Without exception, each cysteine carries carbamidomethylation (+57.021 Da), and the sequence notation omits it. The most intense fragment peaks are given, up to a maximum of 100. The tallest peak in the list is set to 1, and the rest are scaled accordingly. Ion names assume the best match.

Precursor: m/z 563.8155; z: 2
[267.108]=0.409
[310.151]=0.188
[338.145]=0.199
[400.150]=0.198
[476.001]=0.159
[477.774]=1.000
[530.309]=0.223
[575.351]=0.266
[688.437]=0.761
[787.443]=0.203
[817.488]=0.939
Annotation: 575.351 -> y4 | 688.437 -> y5 | 817.488 -> y6 | 477.774 -> y7^2 | 310.151 -> b3 | 267.108 -> int. HE | 338.145 -> int. AHE
Peptide call: TAHEISLK(lac)R (very likely, 85%)
Elemental formula: C48H83N15O16
Mass error: +2.0 ppm
Share of listed intensity explained: 83%
Backbone bonds with an ion: 4 of 8
Protein match: Nuclear receptor corepressor 1 (NCOR1, O75376)
Species: Homo sapiens
Precursor neutral mass: 1125.616 Da

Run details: The sample was sourced from Homo sapiens. Experimental condition: strain: HepG2; material: cells; health: hepatoblastoma; genotype: wild type; extract: lysine lactylation peptide enrichment (pan anti-Kla). Proteins were subjected to digestion with trypsin. MS2 spectra: HCD, acquired on Q Exactive HF.